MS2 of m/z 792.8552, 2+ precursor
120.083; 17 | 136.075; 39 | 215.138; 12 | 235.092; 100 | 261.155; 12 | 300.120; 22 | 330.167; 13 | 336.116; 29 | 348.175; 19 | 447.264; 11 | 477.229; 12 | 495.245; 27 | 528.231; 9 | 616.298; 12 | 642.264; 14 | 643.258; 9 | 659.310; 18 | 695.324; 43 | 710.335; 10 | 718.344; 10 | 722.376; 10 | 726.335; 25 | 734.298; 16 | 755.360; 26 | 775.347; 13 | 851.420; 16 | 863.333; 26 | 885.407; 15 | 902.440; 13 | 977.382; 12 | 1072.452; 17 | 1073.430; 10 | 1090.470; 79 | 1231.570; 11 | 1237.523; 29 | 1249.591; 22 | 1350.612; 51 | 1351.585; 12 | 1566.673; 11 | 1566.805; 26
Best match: DGYPSDVENIFLTD [0.99]
Theoretical neutral mass: 1583.6991 Da | Mass error: -2.1 ppm | Bonds covered: 7 of 13 | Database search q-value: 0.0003 | Peptide ends: one end was not made by the enzyme
What each peak is: 120.083 F immonium, 136.075 Y immonium, 215.138 internal LT, 235.092 y2, 300.120 internal PSD, 330.167 y3-H2O, 336.116 b3, 348.175 y3, 477.229 y4-H2O, 495.245 y4, 528.231 internal PSDVE, 722.376 y6, 734.298 b7, 851.420 y7, 863.333 b8, 977.382 b9, 1072.452 b10-H2O, 1073.430 b10-NH3, 1090.470 b10, 1231.570 y11-H2O, 1237.523 b11, 1249.591 y11, 1350.612 b12

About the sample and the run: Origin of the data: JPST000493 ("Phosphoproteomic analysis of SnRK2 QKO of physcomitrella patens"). Proteolysis: trypsin. Instrument used: TripleTOF 5600.